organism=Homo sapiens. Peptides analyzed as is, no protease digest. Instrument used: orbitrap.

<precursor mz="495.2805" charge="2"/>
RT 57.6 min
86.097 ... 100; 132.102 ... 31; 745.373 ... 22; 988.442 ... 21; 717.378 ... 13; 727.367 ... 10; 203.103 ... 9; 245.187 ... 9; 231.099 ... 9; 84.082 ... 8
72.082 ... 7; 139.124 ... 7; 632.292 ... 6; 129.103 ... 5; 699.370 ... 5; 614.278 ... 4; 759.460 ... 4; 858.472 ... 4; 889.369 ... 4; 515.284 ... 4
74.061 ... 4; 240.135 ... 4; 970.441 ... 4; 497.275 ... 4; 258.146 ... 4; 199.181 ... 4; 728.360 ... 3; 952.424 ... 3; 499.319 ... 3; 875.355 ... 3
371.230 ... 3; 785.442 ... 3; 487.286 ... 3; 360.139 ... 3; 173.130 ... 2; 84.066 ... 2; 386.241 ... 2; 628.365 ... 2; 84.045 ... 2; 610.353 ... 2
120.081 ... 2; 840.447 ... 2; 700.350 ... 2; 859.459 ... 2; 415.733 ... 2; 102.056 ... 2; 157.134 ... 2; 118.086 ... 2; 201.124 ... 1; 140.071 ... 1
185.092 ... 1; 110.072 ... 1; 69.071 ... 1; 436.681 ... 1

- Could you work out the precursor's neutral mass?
  Applying (m/z − 1.00728) × 2 yields 988.546 Da.

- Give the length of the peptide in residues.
  The peptide is 9 residues long.

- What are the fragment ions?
  y1	132.102
y2	245.187
y7	759.460
b2	231.099
b3	360.139
b6	632.292
b7	745.373
b8	858.472
y7-18^2	371.230
b6-18	614.278
b7-18	727.367
b7-17	728.360
b8-18	840.447
a1	74.061
a2	203.103
a7	717.378
internal SI-28	173.130
internal SI	201.124
internal EK-18	240.135
internal EK	258.146
internal KGSI	386.241
immonium E-18	84.045
immonium K-17	84.082
immonium L/I	86.097
immonium E	102.056

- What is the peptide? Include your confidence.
  TEEKGSILI, probability 99%

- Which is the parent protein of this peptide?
  Interleukin-12 receptor subunit beta-2 (IL12RB2, Q99665), residues 531 to 539.

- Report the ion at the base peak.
  Peak m/z 86.097 -> immonium L/I: the immonium ion of leucine or isoleucine.

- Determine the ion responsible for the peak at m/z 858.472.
  m/z 858.472 is due to b8, that is, the first 8 residues (TEEKGSIL), charge 1+.

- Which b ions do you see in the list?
  b2, b3, b6, b7 and b8.